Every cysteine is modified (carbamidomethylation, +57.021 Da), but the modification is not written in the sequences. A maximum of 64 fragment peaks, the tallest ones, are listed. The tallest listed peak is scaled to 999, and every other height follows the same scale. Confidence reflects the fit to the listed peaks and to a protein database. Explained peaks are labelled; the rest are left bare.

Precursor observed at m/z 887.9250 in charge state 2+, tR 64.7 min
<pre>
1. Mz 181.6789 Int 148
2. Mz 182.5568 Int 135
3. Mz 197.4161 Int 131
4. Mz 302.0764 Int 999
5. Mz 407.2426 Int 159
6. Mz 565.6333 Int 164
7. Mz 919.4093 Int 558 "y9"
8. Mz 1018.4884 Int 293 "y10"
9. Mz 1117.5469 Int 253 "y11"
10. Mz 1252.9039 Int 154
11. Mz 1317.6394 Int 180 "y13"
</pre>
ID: QAEESIVVSGEDEVAGR
Estimated confidence: very likely
Modifications: none
Calculated mass: 1773.8381 Da
Mass error: -1.5 ppm
Order not shown by the fragments: Q1-E4, S5-I6, S9-R17

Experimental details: In terms of species, the sample is from Arabidopsis thaliana. Recorded for this sample: strain: Columbia-0; genotype: wild type. Proteins were cut into peptides with trypsin. Mass spectrometer: Q Exactive HF. Fragmentation method: HCD.